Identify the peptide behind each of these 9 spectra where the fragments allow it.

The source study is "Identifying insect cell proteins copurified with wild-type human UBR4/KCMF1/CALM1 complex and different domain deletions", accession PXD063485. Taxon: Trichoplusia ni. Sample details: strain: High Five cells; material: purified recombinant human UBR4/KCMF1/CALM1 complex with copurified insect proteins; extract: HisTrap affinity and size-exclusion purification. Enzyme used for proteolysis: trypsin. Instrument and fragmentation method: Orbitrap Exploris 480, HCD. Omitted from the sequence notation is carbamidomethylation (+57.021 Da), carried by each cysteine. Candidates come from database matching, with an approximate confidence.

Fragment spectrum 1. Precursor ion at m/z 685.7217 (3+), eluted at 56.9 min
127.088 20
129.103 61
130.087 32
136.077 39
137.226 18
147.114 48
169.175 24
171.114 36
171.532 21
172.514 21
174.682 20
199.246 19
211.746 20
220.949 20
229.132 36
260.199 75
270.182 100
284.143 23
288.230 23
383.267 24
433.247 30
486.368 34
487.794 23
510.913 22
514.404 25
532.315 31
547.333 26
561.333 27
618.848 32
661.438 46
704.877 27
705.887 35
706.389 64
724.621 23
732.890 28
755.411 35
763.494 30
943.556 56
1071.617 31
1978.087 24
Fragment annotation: 129.103 y1-H2O | 130.087 y1-NH3 | 136.077 immonium Y | 147.114 y1 | 171.114 b2 | 260.199 y2 | 270.182 b3 | 383.267 b4 | 433.247 int(GVLY) | 486.368 y4 | 705.887 y13++ | 943.556 y8 | 1071.617 y9
Peptide matches:
1. IGVLYVGPGQQDNEVLILK | 99%
PTMs: none | Precursor mass error: +1.0 ppm

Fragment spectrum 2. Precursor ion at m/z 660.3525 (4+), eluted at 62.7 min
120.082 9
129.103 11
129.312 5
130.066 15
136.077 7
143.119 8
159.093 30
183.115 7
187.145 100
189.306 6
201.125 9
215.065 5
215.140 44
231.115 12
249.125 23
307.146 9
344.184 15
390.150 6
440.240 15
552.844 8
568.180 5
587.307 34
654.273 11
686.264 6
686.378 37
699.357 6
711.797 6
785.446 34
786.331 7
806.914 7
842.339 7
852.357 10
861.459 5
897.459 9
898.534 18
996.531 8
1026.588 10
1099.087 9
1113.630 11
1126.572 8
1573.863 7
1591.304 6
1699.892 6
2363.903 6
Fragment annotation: 120.082 immonium F | 159.093 immonium W | 187.145 a2 | 215.140 b2 | 344.184 b3 | 440.240 y4 | 587.307 y5 | 686.378 y6 | 785.446 y7 | 806.914 b16++ | 898.534 y8 | 1026.588 y9 | 1113.630 y10
Peptide matches:
1. TLEVGGAGDRLAQAWSQLVVFGHAR | 90%
PTMs: none | Precursor mass error: +1.3 ppm

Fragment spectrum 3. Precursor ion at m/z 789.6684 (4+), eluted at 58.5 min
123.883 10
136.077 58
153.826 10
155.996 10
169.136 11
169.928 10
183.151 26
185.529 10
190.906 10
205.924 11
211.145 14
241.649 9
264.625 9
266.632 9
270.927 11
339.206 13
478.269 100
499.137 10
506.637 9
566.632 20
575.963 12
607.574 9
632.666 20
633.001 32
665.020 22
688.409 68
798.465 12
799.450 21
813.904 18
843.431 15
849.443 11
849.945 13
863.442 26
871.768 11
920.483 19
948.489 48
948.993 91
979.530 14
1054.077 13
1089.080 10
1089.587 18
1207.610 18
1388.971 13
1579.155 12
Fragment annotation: 136.077 immonium Y | 183.151 a2 | 211.145 b2 | 339.206 int(QPI) | 478.269 y4 | 575.963 b16+++ | 632.666 b18+++ | 633.001 b18+++ iso1 | 665.020 b19+++ | 688.409 y6 | 798.465 y7-H2O | 799.450 y7-NH3 | 813.904 b15++ | 863.442 b16++ | 948.489 b18++ | 948.993 b18++ iso1 | 979.530 y8 | 1089.080 b21++ | 1089.587 b21++ iso1 | 1207.610 b10
Peptide matches:
1. LPIEEPYLHDPHAGGVLGPLAYQPIPFSK | 90%
PTMs: none | Precursor mass error: -1.5 ppm

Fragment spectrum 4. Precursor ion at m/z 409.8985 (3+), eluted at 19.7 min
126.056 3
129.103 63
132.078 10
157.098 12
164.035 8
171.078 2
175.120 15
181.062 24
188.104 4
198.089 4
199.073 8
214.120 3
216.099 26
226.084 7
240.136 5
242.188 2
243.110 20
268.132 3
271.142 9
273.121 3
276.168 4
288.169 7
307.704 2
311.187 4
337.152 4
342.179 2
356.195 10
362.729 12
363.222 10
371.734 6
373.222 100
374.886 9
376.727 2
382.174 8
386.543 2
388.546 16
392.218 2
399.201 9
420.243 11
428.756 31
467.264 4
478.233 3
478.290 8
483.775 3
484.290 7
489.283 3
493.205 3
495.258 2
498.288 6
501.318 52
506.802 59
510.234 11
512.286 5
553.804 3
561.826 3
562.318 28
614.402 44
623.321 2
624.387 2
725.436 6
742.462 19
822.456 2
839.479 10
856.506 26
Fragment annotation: 129.103 int(GV-CO) | 157.098 int(GV) | 175.120 y1 | 188.104 a2 | 198.089 b2-H2O | 199.073 b2-NH3 | 214.120 int(VN) | 216.099 b2 | 242.188 int(LK) | 243.110 int(NQ) | 271.142 int(GVN) | 273.121 b3 | 276.168 y2 | 307.704 y5++ | 342.179 int(VNQ) | 356.195 y3-NH3 | 362.729 y6-H2O++ | 363.222 y6-NH3++ | 371.734 y6++ | 373.222 y3 | 399.201 int(QGVN) | 420.243 y7-NH3++ | 428.756 y7++ | 478.290 y8++ | 484.290 y4-NH3 | 498.288 y9-NH3++ | 501.318 y4 | 506.802 y9++ | 561.826 y10-H2O++ | 562.318 y10-NH3++ | 614.402 y5 | 725.436 y6-NH3 | 742.462 y6 | 839.479 y7-NH3 | 856.506 y7
Peptide matches:
1. SQGVNQLKPTR | 99%
PTMs: none | Precursor mass error: +0.4 ppm

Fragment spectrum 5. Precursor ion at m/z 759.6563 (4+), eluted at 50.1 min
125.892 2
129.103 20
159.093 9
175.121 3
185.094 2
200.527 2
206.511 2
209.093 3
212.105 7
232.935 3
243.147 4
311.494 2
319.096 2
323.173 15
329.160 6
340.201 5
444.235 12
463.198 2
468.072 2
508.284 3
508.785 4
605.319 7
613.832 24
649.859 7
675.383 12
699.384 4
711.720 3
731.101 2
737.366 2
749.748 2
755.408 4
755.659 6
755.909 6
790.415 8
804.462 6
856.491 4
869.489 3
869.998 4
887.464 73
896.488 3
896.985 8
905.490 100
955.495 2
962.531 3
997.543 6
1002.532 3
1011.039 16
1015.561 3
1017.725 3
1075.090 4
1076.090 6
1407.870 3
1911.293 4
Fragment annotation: 159.093 immonium W | 175.121 y1 | 212.105 int(PN) | 243.147 int(NK) | 329.160 b3 | 340.201 int(PNK) | 444.235 y8++ | 508.284 y9++ | 508.785 y9++ iso1 | 605.319 y11-NH3++ | 613.832 y11++ | 649.859 b12++ | 675.383 y6 | 699.384 b7 | 755.408 prec-NH3++++ | 755.659 prec-NH3++++ iso1 | 755.909 prec-NH3++++ iso2 | 790.415 y7 | 804.462 b15++ | 887.464 y8 | 896.488 b17-H2O++ | 896.985 b17-NH3++ | 905.490 b17++ | 997.543 y9-H2O | 1002.532 b19-NH3++ | 1011.039 b19++ | 1015.561 y9 | 1075.090 b20++ | 1076.090 y20++
Peptide matches:
1. RGDVLSAWSGIRPLVSDPNKPDTQSLAR | 90%
PTMs: none | Precursor mass error: +0.4 ppm

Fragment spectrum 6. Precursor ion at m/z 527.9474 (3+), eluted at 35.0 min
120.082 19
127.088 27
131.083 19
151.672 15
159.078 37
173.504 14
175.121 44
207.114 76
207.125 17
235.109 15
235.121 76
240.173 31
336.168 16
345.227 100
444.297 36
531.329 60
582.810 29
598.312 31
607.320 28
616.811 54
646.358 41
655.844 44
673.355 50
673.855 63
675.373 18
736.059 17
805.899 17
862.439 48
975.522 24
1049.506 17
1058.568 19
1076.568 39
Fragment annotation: 131.083 a2 | 159.078 b2 | 175.121 y1 | 207.125 int(PH-CO) | 235.121 int(PH) | 336.168 int(PHT) | 345.227 y3 | 444.297 y4 | 531.329 y5 | 598.312 y11-H2O++ | 607.320 b6 | 646.358 y6 | 655.844 y12++ | 862.439 y8 | 975.522 y9 | 1058.568 y10-H2O | 1076.568 y10
Peptide matches:
1. TGLPHTISEDSVAVR | 99%
PTMs: none | Precursor mass error: +2.9 ppm

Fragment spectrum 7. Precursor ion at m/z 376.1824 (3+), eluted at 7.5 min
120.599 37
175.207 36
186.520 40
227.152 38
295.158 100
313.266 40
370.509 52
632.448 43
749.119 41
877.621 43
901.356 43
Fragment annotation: 295.158 y4++ | 370.509 prec-NH3+++
Peptide matches:
1. RDHEERER | 60%
2. none of these | 40%

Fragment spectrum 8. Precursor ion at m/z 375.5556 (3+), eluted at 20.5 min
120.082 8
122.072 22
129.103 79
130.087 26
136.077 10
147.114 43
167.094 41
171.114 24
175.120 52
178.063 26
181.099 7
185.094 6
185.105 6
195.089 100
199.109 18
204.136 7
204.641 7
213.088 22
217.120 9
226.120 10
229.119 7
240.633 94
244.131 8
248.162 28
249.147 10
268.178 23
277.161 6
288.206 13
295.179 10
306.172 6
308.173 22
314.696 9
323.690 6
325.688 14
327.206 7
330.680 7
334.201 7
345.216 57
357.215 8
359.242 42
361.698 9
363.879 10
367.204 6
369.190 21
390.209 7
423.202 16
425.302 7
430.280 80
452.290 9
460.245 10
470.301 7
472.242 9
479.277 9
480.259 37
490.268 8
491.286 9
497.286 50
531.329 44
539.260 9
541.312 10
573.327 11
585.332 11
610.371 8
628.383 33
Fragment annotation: 175.120 y1 | 226.120 int(TAA-H2O) | 240.633 b4-NH3++ | 244.131 int(TAA) | 249.147 b4++ | 268.178 b2-NH3 | 288.206 y2 | 314.696 y6++ | 357.215 int(TAAI) | 359.242 y3 | 369.190 int(RPD) | 430.280 y4 | 479.277 b4-H2O | 480.259 b4-NH3 | 490.268 y9-NH3++ | 497.286 b4 | 531.329 y5 | 610.371 y6-H2O | 628.383 y6
Peptide matches:
1. KRPDPTAAIR | 99%
PTMs: none | Precursor mass error: -1.1 ppm

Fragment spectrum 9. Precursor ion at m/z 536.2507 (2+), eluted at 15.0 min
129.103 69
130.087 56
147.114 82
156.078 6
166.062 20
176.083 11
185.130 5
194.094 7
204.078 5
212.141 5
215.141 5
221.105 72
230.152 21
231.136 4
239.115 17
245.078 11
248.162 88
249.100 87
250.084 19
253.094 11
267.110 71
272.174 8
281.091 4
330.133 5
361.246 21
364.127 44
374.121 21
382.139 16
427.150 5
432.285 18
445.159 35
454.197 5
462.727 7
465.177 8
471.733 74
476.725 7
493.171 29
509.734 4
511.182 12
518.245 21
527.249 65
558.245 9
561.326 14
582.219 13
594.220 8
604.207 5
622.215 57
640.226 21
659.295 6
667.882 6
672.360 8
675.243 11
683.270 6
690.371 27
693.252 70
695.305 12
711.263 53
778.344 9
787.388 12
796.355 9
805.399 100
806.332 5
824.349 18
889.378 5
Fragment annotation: 129.103 y1-H2O | 130.087 y1-NH3 | 147.114 y1 | 185.130 int(AL) | 215.141 int(LT) | 230.152 y2-H2O | 231.136 y2-NH3 | 239.115 a2 | 245.078 int(DE) | 248.162 y2 | 249.100 b2-H2O | 253.094 int(HD) | 267.110 b2 | 330.133 int(EEA) | 361.246 y3 | 364.127 b3-H2O | 374.121 int(DEE) | 382.139 b3 | 432.285 y4 | 445.159 int(DEEA) | 454.197 b8-H2O++ | 462.727 y8-H2O++ | 471.733 y8++ | 493.171 b4-H2O | 511.182 b4 | 527.249 prec-H2O++ | 561.326 y5 | 622.215 b5-H2O | 640.226 b5 | 672.360 y6-H2O | 683.270 a6 | 690.371 y6 | 693.252 b6-H2O | 711.263 b6 | 787.388 y7-H2O | 796.355 a7 | 805.399 y7 | 806.332 b7-H2O | 824.349 b7
Peptide matches:
1. EHDEEALTK | 99%
PTMs: none | Precursor mass error: -1.1 ppm